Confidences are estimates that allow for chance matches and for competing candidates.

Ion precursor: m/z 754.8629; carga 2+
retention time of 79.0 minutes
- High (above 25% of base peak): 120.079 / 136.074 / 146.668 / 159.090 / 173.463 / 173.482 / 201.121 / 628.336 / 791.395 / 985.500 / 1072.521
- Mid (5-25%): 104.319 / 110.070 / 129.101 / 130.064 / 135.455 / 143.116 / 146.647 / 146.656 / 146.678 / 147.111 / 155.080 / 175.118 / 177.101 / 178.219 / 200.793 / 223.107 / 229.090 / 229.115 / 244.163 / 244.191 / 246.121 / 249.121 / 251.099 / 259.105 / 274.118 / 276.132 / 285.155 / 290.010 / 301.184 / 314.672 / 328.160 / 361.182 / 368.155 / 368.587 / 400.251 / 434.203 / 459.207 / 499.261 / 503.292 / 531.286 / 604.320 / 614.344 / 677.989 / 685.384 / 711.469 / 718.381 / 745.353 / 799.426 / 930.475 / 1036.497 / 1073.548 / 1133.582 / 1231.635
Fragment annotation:
ion	m/z
y1	147.111
y2	244.163
y3	301.184
y4	400.251
y6	614.344
y7	685.384
y8	799.426
y9	985.500
y10	1072.521
b2	251.099
y1-H2O	129.101
a2	223.107
internal NAV	285.155
Imm-Y	136.074
Imm-W	159.090
First choice: YSWSWNAVDVGPK (confidence 99%)
PTMs: none
Molecular formula: C71H97N17O20
Explained intensity: 30%
Cleavages seen: 10 of 12
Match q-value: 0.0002
Protein's organism: Labeo rohita
Observed mass: 1507.711 Da

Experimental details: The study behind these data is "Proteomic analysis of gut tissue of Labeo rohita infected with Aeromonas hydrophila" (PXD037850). Sampled organism(s): Labeo rohita. Recorded for this sample: material: intestine tissue; treatment: vehicle (PBS injection); time: 48 hours post infection. The enzyme used for digestion was trypsin. Fragment spectra were generated by HCD and measured on Orbitrap Fusion.